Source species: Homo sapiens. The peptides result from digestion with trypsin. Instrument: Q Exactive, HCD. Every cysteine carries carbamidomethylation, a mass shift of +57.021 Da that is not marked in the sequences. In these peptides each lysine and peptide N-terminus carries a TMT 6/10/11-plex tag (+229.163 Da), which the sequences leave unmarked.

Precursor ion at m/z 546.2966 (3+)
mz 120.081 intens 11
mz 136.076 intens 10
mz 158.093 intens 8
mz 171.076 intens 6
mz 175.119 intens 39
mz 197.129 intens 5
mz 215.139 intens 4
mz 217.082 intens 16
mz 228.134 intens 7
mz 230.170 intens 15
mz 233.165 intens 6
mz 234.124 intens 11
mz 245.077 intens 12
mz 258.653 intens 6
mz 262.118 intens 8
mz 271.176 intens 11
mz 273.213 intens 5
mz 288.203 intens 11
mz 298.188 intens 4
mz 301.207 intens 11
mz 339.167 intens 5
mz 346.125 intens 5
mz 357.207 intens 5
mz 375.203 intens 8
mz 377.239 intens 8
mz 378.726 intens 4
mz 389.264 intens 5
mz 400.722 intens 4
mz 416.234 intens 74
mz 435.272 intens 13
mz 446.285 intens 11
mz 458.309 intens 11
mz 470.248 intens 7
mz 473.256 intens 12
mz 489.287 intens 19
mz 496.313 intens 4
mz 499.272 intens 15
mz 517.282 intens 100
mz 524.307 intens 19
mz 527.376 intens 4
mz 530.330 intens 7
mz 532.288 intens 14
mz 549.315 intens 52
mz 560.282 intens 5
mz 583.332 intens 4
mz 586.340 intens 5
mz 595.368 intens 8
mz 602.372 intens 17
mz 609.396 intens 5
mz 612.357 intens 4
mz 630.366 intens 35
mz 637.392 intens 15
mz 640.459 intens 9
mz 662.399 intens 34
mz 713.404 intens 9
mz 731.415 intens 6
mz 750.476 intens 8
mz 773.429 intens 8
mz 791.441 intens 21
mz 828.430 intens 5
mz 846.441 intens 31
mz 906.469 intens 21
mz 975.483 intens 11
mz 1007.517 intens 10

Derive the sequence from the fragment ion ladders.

Precursor neutral mass is 1635.868 Da (m/z 546.2966, charge state 3+).

Start at 19.018 (water plus a proton) and follow the y series from the C-terminus:
y1 175.119: +156.101 = R
y2 288.203: +113.084 = L/I
y3 435.272: +147.069 = F
y4 549.315: +114.043 = N
y5 662.399: +113.084 = L/I
y6 791.441: +129.042 = E
y7 906.469: +115.028 = D
y8 1007.517: +101.048 = T
Remaining mass between the last y ion and MH+: 629.36 = a gap, not read here

Reading the b ions from the N-terminus, with a proton (1.007) as the start:
b1 301.207: +300.200 = A with the terminal +229.16
b2 416.234: +115.027 = D
b3 517.282: +101.048 = T
b4 630.366: +113.084 = L/I
b5 731.415: +101.049 = T
b6 846.441: +115.026 = D
b7 975.483: +129.042 = E

matched_peptide = ADTLTDEINFLR; calculated_mass = 1635.867 Da. The masses do not tell L from I, so that choice is not read from the ladders.

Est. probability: 99%
Explained peaks:
- 175.119: y1+
- 288.203: y2+
- 435.272: y3+
- 549.315: y4+
- 662.399: y5+
- 791.441: y6+
- 906.469: y7+
- 1007.517: y8+
- 301.207: b1+
- 416.234: b2+
- 517.282: b3+
- 630.366: b4+
- 731.415: b5+
- 846.441: b6+
- 975.483: b7+
- 158.093: y1-NH3+
- 271.176: y2-NH3+
- 532.288: y4-NH3+
- 773.429: y6-H2O+
- 499.272: b3-H2O+
- 612.357: b4-H2O+
- 713.404: b5-H2O+
- 828.430: b6-H2O+
- 273.213: a1+
- 489.287: a3+
- 602.372: a4+
- 197.129: TL-H2O internal
- 215.139: TL internal
- 217.082: DT internal
- 228.134: IN internal
- 234.124: NF-CO internal
- 245.077: DE internal
- 262.118: NF internal
- 346.125: TDE internal
- 375.203: INF internal
- 120.081: immonium F
- 230.170: cleaved tag